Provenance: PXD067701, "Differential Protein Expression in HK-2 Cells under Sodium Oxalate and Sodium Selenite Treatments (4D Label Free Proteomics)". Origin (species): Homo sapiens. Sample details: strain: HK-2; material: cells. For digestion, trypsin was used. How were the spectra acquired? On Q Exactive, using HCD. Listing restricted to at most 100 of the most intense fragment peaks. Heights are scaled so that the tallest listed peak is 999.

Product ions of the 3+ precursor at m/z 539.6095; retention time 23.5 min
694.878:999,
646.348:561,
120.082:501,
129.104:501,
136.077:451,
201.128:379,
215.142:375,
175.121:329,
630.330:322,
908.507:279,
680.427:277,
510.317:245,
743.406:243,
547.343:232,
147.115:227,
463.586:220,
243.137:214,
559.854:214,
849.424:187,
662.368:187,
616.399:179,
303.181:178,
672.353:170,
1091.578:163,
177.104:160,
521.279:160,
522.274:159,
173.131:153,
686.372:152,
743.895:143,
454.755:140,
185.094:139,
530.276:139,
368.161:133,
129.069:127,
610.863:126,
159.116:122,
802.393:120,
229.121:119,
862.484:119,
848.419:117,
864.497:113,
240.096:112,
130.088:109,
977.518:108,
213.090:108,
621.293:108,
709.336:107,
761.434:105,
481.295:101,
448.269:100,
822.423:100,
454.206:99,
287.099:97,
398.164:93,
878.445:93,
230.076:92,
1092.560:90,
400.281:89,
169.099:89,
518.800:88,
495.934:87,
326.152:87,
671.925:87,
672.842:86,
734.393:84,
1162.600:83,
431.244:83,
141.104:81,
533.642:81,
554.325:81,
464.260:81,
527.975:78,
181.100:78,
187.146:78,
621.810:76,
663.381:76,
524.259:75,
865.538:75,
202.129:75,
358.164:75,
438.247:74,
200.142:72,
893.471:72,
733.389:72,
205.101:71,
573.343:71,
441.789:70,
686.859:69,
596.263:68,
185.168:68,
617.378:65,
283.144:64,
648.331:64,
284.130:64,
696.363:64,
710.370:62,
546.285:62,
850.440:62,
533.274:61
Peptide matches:
- IEDPANDTVDFPKR (99%)
Explained intensity: 19%; Bonds covered: 10 of 13; Species: Homo sapiens; Termini: one end was not made by the enzyme; Order not shown by the fragments: I1-E2, F11-K13
Annotation:
120.082: imm. F
175.121: y1
215.142: a2
243.137: b2
283.144: internal PAN
358.164: b3
546.285: y9^2
547.343: y4
621.810: y11-NH3^2
630.330: y11^2
662.368: y5
761.434: y6
862.484: y7
977.518: y8
1162.600: y10